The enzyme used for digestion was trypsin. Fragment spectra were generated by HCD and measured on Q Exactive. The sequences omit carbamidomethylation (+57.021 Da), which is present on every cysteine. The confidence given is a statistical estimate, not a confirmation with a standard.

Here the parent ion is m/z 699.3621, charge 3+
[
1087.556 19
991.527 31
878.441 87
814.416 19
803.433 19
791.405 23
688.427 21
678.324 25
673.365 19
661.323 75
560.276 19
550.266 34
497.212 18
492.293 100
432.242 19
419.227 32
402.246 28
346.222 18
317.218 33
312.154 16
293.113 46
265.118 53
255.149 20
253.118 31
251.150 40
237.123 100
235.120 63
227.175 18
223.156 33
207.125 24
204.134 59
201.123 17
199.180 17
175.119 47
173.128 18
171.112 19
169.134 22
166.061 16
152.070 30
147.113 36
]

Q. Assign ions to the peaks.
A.
  147.113 y1
  419.227 y4
  550.266 y5
  678.324 y6
  791.405 y7
  878.441 y8
  991.527 y9
  251.150 b2
  492.293 b4
  803.433 b7
  346.222 b3-H2O
  1087.556 b10-H2O
  223.156 a2
  312.154 int(PVD)

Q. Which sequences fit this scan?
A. HILQPVDNSTISLQMGTNK, very high, 99%

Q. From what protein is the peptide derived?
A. Calponin (CNN3, H0Z5D6), residues 233 to 251.

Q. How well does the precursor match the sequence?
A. The calculated m/z is 699.3650, so the error is -4.2 ppm.

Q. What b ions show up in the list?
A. b2, b4 and b7.

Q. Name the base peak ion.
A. The ion observed at m/z 492.293 is b4. It represents the first 4 residues (HILQ), charge 1+.